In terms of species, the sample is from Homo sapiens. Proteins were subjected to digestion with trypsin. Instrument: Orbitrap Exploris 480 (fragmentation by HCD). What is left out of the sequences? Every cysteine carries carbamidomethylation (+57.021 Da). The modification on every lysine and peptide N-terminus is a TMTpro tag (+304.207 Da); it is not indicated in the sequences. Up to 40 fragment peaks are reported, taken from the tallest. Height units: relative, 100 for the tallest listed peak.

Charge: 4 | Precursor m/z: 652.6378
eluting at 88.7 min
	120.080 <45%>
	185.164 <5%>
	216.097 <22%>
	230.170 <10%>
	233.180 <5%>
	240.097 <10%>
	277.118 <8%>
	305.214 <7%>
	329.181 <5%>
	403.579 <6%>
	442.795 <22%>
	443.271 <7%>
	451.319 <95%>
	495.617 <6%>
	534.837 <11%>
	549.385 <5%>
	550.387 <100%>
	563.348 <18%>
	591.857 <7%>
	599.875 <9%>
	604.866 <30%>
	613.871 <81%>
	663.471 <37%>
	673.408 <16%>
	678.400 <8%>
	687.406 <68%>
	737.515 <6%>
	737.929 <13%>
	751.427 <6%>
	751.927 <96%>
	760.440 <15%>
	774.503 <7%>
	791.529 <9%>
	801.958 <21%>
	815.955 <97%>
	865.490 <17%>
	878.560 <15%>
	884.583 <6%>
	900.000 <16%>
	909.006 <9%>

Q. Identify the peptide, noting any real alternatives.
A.
* KFPSGTFEQVSQLVK: confident

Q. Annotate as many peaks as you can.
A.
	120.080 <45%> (Imm-F)
	185.164 <5%> (unassigned)
	216.097 <22%> (int(SQ))
	230.170 <10%> (unassigned)
	233.180 <5%> (unassigned)
	240.097 <10%> (unassigned)
	277.118 <8%> (int(FE))
	305.214 <7%> (cleaved tag)
	329.181 <5%> (int(SQL))
	403.579 <6%> (unassigned)
	442.795 <22%> (b(2)^2+)
	443.271 <7%> (unassigned)
	451.319 <95%> (y(1))
	495.617 <6%> (unassigned)
	534.837 <11%> (b(4)^2+)
	549.385 <5%> (unassigned)
	550.387 <100%> (y(2))
	563.348 <18%> (b(5)^2+)
	591.857 <7%> (unassigned)
	599.875 <9%> (unassigned)
	604.866 <30%> (b(6)-H2O^2+)
	613.871 <81%> (b(6)^2+)
	663.471 <37%> (y(3))
	673.408 <16%> (unassigned)
	678.400 <8%> (b(7)-H2O^2+)
	687.406 <68%> (b(7)^2+)
	737.515 <6%> (b(1))
	737.929 <13%> (unassigned)
	751.427 <6%> (unassigned)
	751.927 <96%> (b(8)^2+)
	760.440 <15%> (unassigned)
	774.503 <7%> (y(4)-NH3)
	791.529 <9%> (y(4))
	801.958 <21%> (unassigned)
	815.955 <97%> (b(9)^2+)
	865.490 <17%> (b(10)^2+)
	878.560 <15%> (y(5))
	884.583 <6%> (b(2))
	900.000 <16%> (b(11)-H2O^2+)
	909.006 <9%> (b(11)^2+)

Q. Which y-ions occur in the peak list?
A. y1, y2, y3, y4 and y5.

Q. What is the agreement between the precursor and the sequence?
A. Error in ppm: -1.3 (calculated m/z 652.6386).